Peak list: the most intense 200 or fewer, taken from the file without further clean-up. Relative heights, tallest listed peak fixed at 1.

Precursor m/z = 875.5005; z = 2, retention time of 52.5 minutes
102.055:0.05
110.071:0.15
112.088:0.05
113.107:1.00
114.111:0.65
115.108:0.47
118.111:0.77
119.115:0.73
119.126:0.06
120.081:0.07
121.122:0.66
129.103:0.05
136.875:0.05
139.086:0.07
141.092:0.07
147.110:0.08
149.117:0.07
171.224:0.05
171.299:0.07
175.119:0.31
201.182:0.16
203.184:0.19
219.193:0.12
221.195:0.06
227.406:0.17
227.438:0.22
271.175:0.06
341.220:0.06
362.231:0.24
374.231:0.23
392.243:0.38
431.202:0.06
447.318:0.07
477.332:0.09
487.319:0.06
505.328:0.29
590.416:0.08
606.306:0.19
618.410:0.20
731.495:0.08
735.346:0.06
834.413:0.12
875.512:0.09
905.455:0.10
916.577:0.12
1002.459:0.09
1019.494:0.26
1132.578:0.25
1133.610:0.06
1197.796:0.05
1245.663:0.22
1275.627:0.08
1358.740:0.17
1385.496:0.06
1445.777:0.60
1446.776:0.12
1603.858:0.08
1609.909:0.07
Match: [iTRAQ8plex]-SLLINAVEASC[Carbamidomethyl]IR (very likely, 90%)
Elemental formula: C68[13C]7H132N21[15N]O23S | Error: +5.9 ppm | Backbone bonds with an ion: 9 of 12
Annotation: y1 (175.119), y5 (606.306), y6 (735.346), y7 (834.413), y8 (905.455), y9 (1019.494), y10 (1132.578), y11 (1245.663), y12 (1358.740), b1 (392.243), b2 (505.328), b3 (618.410), b4 (731.495), b6 (916.577), y2-NH3 (271.175), y9-NH3 (1002.459), b2-H2O (487.319), a2 (477.332), a3 (590.416), int(LIN) (341.220), imm(E) (102.055), imm(R-NH3) (112.088), reporter ion (113.107), reporter ion (114.111), reporter ion (115.108), reporter ion (118.111), reporter ion (119.115), reporter ion (121.122)

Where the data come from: Taxon: Capra hircus. Sample details: strain: Anhui white goat; material: ovary; itraq mix: prepubertal and pubertal ovaries. The protease used was trypsin. The measurements were made on Q Exactive HF.